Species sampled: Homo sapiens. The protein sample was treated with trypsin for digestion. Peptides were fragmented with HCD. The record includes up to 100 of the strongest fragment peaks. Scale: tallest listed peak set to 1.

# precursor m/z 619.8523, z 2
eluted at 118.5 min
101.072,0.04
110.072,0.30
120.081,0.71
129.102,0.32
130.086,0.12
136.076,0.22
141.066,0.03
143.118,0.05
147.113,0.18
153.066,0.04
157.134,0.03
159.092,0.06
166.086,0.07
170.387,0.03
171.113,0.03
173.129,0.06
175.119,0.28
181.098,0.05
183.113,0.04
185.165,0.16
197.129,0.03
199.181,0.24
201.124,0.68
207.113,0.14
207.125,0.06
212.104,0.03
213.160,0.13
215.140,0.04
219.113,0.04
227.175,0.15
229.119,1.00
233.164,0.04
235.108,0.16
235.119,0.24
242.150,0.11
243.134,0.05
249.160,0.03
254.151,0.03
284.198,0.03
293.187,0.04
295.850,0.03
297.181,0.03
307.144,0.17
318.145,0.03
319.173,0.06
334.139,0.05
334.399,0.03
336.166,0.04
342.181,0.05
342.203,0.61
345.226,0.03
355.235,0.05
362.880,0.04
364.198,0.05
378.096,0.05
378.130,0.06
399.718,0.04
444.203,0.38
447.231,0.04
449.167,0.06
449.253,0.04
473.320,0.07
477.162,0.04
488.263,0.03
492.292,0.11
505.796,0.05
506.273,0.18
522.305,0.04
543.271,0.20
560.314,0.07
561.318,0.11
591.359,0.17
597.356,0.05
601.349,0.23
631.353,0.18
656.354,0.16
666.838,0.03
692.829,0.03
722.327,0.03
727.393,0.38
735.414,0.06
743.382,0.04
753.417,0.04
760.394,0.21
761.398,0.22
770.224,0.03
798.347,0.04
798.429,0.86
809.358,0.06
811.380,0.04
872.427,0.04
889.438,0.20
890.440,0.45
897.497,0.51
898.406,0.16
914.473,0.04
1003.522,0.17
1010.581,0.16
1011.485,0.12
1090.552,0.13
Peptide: DLLVAAIVHC[Carbamidomethyl]K
Certainty: 99%
Modified residues: carbamidomethylation on C10
Mass error: +3.8 ppm
Neutral mass: 1237.690 Da
Ions assigned: 110.07 imm H, 129.10 y1-18, 130.09 y1-17, 143.12 int(VA-28), 147.11 y1, 171.11 int(VA), 185.17 int(LV-28), 199.18 int(LL-28), 201.12 a2, 213.16 int(LV), 227.18 int(LL), 229.12 b2, 242.15 int(VAA), 284.20 int(LVA), 307.14 y2, 342.20 b3, 355.24 int(LVAA), 364.20 y6^2+, 399.72 y7^2+, 444.20 y3, 449.25 y8^2+, 505.80 y9^2+, 543.27 y4, 656.35 y5, 727.39 y6, 798.43 y7, 897.50 y8, 1010.58 y9